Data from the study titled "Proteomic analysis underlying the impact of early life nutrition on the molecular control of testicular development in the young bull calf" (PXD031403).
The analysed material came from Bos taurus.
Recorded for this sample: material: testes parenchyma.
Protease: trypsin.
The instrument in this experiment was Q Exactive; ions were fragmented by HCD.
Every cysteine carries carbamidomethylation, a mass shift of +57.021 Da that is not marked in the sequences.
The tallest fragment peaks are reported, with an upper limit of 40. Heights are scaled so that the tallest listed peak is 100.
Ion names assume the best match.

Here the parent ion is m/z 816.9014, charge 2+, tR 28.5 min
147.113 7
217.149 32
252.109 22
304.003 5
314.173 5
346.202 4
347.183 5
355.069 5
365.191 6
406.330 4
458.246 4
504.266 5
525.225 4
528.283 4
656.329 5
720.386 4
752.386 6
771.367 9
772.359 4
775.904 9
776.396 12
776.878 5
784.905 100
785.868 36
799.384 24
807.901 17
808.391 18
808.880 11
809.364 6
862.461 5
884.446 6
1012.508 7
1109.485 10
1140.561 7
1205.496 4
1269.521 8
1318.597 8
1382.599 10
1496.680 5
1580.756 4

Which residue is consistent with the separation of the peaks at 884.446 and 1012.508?
Gap: 128.062 | Match: glutamine (Q) | Residue mass: 128.059

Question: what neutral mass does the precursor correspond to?
The m/z less the proton mass (1.00728), all multiplied by 2, is 1631.788 Da.

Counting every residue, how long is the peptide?
Residues: 13.

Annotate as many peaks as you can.
y1+ (147.113), y7+ (862.461), y12++ (752.386), b4+ (528.283), b5+ (656.329), b6+ (771.367), b7+ (884.446), b8+ (1012.508), b9+ (1140.561), y12-CH4SO++ (720.386), p-CH4SO++ (784.905), p-H2O++ (807.901), p-NH3++ (808.391)

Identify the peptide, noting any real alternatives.
ERLEQDLQQM[Oxidation]QAK
Chance of being right: 99%
Runners-up: none